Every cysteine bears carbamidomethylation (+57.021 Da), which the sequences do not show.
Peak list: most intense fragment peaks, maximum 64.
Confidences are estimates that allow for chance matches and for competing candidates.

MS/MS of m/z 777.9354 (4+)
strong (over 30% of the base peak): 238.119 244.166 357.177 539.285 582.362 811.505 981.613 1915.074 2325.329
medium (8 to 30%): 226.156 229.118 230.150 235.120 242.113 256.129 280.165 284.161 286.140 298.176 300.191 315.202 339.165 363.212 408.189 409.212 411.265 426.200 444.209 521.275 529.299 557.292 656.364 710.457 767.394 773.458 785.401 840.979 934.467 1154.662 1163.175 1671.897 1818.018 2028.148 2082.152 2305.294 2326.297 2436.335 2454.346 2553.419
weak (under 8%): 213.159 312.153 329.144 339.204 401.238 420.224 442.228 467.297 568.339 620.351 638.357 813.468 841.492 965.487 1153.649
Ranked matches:
1. PSATSIVEPTVLPHKGGVSVGNGITKPAVAPK, fairly high
Modifications: none
Elemental formula: C139H234N38O42
Bond coverage: 13 of 31
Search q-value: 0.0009
Species: Verticillium dahliae
Specificity: one end was not made by the enzyme
Order taken from the database: P1-A3, P9-G17, V18-N22, G23-I24, P27-V29, P31-K32
Ions assigned: 244.17 y2 +PK; 315.20 y3 +A; 582.36 y6 +PAV; 710.46 y7 +K; 811.51 y8 +T; 981.61 y10 +GI; 256.13 b3 +PSA; 357.18 b4 +T; 444.21 b5 +S; 557.29 b6 +I; 656.36 b7 +V; 785.40 b8 +E; 1671.90 b17; 226.16 y2-H2O; 298.18 y3-NH3; 2436.34 y25-NH3; 238.12 b3-H2O; 339.17 b4-H2O; 426.20 b5-H2O; 539.29 b6-H2O; 638.36 b7-H2O; 767.39 b8-H2O; 965.49 b10-H2O; 529.30 a6; 213.16 int IV; 229.12 int VE; 230.15 int TK; 235.12 int PH; 300.19 int SIV; 339.20 int PAVA; 363.21 int PHK; 401.24 int TSIV

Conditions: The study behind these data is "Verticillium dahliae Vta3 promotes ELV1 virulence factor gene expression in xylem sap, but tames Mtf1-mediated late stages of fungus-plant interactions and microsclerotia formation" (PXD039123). Derived from Verticillium dahliae JR2. Mycelium grown 5 days in potato dextrose medium; protein extraction, GFP-Trap agarose pull-down, chloroform-methanol extraction, trypsin digest with RapiGest, StageTip cleanup; nanoLC-MS/MS on Q Exactive HF (HCD), MaxQuant/Perseus label-free analysis. Sample details: strain: JR2; material: mycelium; medium: potato dextrose medium; time: 5 days growth; extract: GFP-Trap pull-down eluate. The protease here was trypsin. Data acquired on Q Exactive HF. Processing: isotope clusters collapsed and converted to charge 1; other peaks left as measured.